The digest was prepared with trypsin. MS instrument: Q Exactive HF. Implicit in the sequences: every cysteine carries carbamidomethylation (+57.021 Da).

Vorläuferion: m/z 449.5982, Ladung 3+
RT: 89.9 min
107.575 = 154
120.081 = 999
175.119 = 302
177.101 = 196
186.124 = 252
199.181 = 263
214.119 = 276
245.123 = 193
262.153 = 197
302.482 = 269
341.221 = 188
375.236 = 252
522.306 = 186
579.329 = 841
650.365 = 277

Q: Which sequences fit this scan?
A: IINVASVAGFISR - 99%

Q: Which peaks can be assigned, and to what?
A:
- 120.081: imm F
- 175.119: y1
- 186.124: internal NV-CO
- 199.181: a2
- 214.119: internal NV
- 245.123: y2-NH3
- 262.153: y2
- 341.221: b3
- 375.236: y3
- 522.306: y4
- 579.329: y5
- 650.365: y6

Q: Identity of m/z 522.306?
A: m/z 522.306 corresponds to y4, i.e. the last 4 residues (FISR), charge 1+.

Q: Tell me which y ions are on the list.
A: y1, y2, y3, y4, y5 and y6.